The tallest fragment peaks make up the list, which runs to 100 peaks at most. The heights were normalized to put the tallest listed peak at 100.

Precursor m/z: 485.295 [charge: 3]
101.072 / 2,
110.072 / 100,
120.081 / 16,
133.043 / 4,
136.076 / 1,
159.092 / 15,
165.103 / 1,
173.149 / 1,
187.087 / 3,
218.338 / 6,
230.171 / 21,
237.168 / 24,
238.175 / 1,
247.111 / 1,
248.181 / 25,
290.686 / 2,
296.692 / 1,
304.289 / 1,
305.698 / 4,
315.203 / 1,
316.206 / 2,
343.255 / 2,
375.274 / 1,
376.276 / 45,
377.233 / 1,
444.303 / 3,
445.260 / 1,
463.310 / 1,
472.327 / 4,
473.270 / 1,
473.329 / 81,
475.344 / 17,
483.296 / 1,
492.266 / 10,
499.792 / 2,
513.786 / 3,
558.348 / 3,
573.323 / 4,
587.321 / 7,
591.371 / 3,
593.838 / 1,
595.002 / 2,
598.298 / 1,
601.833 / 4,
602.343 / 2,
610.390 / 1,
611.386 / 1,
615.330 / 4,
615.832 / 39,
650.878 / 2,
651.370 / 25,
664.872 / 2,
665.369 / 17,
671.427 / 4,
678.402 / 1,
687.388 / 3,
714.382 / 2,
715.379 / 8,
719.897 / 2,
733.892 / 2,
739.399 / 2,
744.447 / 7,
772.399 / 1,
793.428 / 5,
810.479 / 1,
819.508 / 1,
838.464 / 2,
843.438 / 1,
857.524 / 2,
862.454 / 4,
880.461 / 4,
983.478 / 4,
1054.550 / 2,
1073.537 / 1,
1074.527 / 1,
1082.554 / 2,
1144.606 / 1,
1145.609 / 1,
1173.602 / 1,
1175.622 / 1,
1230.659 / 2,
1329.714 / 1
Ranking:
- (+229.16)-ITFSDSVVK(+229.16) | confident
Modifications: a TMT 6/10/11-plex tag on the N-terminus and a TMT 6/10/11-plex tag on K9; Monoisotopic mass: 1452.8594 Da; Observed mass: 1452.863 Da
Matched peaks: Imm-F at 120.081 | whole tag at 230.171 | y2(2+) at 238.175 | b1 at 343.255 | y1 at 376.276 | b2 at 444.303 | y2 at 475.344 | b3 at 591.371 | b4 at 678.402 | b5 at 793.428 | b6-H2O at 862.454 | b6 at 880.461

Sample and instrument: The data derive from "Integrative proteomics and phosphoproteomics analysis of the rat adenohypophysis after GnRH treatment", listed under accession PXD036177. Sample source (organism): Rattus norvegicus. Recorded for this sample: material: adenohypophysis; multiplexed conditions: negative control and GnRH (gonadorelin) treated. The peptides result from digestion with trypsin. Peptides were fragmented with HCD and the spectra were recorded on Q Exactive HF.